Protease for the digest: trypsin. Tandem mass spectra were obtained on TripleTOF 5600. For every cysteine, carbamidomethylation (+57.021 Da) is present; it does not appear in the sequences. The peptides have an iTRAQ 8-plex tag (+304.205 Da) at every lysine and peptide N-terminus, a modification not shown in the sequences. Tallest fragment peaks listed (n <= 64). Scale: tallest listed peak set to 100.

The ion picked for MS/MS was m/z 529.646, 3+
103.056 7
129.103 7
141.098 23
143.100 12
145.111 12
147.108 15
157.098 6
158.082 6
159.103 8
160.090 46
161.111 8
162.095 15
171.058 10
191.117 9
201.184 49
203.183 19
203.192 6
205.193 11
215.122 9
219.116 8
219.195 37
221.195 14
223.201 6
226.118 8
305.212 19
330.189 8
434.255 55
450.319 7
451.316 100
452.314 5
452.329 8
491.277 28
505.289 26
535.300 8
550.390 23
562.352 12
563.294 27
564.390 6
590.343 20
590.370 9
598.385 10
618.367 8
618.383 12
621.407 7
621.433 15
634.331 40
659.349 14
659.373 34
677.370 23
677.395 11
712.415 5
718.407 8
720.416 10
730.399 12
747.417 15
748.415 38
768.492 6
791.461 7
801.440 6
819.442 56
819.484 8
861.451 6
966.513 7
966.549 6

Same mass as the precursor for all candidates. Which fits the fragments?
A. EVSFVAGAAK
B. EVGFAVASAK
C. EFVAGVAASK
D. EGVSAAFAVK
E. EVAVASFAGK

Answer: D
Matching b and y ions: 2 for A, 3 for B, 2 for C, 11 for D and 2 for E.

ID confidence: firm
Peak assignments: 451.316 [y(1)] | 550.390 [y(2)] | 621.433 [y(3)] | 768.492 [y(4)] | 434.255 [b(1)] | 491.277 [b(2)] | 590.343 [b(3)] | 677.370 [b(4)] | 748.415 [b(5)] | 819.442 [b(6)] | 966.513 [b(7)] | 659.373 [b(4)-H2O] | 730.399 [b(5)-H2O] | 801.440 [b(6)-H2O] | 562.352 [a(3)] | 720.416 [a(5)] | 791.461 [a(6)] | 129.103 [int(GV-CO)] | 157.098 [int(GV)] | 305.212 [cleaved tag]